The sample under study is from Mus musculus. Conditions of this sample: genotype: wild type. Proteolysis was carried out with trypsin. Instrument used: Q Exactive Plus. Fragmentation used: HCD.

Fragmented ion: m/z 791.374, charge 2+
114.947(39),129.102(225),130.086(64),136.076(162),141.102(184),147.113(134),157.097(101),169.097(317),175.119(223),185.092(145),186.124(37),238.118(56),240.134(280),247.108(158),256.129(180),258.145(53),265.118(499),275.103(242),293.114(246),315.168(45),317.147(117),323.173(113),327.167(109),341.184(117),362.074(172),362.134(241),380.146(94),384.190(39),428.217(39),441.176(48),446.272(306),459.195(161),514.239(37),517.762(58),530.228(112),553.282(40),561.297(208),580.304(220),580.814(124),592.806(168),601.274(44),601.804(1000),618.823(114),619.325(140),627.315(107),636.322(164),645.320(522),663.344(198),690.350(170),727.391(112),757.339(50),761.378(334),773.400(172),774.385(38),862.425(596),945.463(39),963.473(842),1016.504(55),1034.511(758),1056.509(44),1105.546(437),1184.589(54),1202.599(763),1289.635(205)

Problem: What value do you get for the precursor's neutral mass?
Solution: (m/z − 1.00728) × 2 = 1580.733 Da.

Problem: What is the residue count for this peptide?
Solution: A total of 16 residues.

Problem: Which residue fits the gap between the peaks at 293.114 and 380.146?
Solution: The peaks are 87.032 apart, matching serine (S) with residue mass 87.032.

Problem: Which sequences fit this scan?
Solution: EYSPAATTAEN(deam)GGGKK, 0.99

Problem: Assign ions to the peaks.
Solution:
mz,ion
147.113,y1 +K
446.272,y5
561.297,y6 +N(deam)
761.378,y8 +AE
862.425,y9 +T
963.473,y10 +T
1034.511,y11 +A
517.762,y11 2+
1105.546,y12 +A
553.282,y12 2+
1202.599,y13 +P
601.804,y13 2+
1289.635,y14 +S
645.320,y14 2+
293.114,b2 +EY
380.146,b3 +S
129.102,y1-H2O
130.086,y1-NH3
945.463,y10-H2O
1016.504,y11-H2O
1184.589,y13-H2O
636.322,y14-H2O 2+
275.103,b2-H2O
362.134,b3-H2O
530.228,b5-H2O
265.118,a2
141.102,internal PA-CO
157.097,internal SP-CO
169.097,internal PA
185.092,internal SP
186.124,internal GK
238.118,internal SPA-H2O
240.134,internal PAA
256.129,internal SPA
327.167,internal SPAA
341.184,internal PAAT
136.076,immonium Y

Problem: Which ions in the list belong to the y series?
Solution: y1, y5, y6, y8, y9, y10, y11, y12, y13 and y14.

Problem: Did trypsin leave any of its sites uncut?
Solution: Missed sites: 1, after K15.